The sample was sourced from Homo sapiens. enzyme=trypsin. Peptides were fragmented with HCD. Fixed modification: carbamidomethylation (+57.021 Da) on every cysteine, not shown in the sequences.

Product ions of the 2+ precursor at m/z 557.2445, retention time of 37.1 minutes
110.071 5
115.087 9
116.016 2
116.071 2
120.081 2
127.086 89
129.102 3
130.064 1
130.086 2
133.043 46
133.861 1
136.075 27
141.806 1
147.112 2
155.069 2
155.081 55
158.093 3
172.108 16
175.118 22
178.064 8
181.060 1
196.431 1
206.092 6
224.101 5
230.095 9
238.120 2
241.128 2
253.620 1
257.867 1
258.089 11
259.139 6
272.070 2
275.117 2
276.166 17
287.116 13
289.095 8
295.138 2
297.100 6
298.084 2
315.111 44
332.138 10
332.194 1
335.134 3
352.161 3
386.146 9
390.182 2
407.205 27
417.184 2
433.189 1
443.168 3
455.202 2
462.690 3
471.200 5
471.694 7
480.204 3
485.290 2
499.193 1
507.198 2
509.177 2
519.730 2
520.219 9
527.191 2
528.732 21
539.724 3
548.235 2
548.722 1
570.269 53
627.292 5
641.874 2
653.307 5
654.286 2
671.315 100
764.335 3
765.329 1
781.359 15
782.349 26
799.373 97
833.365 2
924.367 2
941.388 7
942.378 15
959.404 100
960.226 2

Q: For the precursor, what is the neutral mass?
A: Multiplying (m/z − 1.00728) by 2 gives a neutral mass of 1112.474 Da.

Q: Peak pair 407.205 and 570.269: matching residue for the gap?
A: The separation is 163.064, consistent with tyrosine (Y) at residue mass 163.063.

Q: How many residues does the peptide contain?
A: Number of residues: 9.

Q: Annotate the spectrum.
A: [(175.118, "y1 +R"), (276.166, "y2 +T"), (407.205, "y3 +M"), (570.269, "y4 +Y"), (671.315, "y5 +T"), (799.373, "y6 +Q"), (959.404, "y7 +C"), (480.204, "y7++"), (528.732, "y8++ +P"), (155.081, "b2 +GP"), (315.111, "b3 +C"), (443.168, "b4 +Q"), (158.093, "y1-NH3"), (259.139, "y2-NH3"), (390.182, "y3-NH3"), (653.307, "y5-H2O"), (654.286, "y5-NH3"), (781.359, "y6-H2O"), (782.349, "y6-NH3"), (941.388, "y7-H2O"), (942.378, "y7-NH3"), (471.200, "y7-H2O++"), (471.694, "y7-NH3++"), (519.730, "y8-H2O++"), (520.219, "y8-NH3++"), (297.100, "b3-H2O"), (527.191, "b5-NH3"), (127.086, "a2"), (287.116, "a3"), (548.235, "p-H2O++"), (230.095, "internal PC-CO"), (258.089, "internal PC"), (289.095, "internal CQ"), (386.146, "internal PCQ"), (133.043, "immonium C(cam)"), (136.075, "immonium Y")]

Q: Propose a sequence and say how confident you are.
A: GPCQTYMTR
Posterior probability: 99%

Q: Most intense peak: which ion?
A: m/z 959.404: y7, the last 7 residues (CQTYMTR), charge 1+.